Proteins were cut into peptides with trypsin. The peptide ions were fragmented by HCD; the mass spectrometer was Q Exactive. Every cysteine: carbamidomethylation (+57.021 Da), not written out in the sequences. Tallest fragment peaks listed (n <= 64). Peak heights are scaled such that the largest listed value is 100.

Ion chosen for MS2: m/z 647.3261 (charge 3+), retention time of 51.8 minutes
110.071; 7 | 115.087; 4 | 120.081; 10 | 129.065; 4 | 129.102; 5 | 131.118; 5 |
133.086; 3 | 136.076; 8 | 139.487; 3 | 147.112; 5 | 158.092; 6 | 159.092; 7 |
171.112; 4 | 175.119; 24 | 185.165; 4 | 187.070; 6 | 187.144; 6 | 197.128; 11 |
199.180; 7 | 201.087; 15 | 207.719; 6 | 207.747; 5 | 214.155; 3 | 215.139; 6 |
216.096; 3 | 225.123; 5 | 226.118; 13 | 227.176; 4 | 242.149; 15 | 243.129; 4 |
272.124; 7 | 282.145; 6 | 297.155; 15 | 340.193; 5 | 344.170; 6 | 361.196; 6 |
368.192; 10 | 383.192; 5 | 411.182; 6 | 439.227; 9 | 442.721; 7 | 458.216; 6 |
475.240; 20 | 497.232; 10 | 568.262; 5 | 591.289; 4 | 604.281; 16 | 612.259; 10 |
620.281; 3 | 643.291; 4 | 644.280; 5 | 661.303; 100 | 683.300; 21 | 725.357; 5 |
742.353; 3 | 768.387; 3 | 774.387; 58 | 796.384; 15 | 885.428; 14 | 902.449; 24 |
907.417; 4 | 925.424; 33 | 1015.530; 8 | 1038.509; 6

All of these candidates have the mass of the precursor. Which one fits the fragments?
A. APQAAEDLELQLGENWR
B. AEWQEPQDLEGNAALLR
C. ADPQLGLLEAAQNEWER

A; APQAAEDLELQLGENWR. Matches among the b and y ions: 15 for A, 3 for B and 2 for C.

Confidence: 99%
Ion assignments: y_1 (175.119), y_2 (361.196), y_3 (475.240), y_4 (604.281), y_5 (661.303), y_6 (774.387), y_7 (902.449), y_8 (1015.530), y_15^3 (591.289), b_3 (297.155), b_4 (368.192), b_5 (439.227), b_7 (683.300), b_8 (796.384), b_9 (925.424), b_10 (1038.509), y_1-NH3 (158.092), y_2-NH3 (344.170), y_3-NH3 (458.216), y_5-H2O (643.291), y_5-NH3 (644.280), y_7-H2O^2 (442.721), b_9-H2O (907.417), a_8 (768.387), internal-LG (171.112), internal-GE (187.070), internal-AE (201.087), internal-LQ-CO (214.155), internal-PQ (226.118), internal-LQ (242.149), internal-AAE (272.124), internal-PQAAE (497.232), internal-PQAAED (612.259), immonium W (159.092)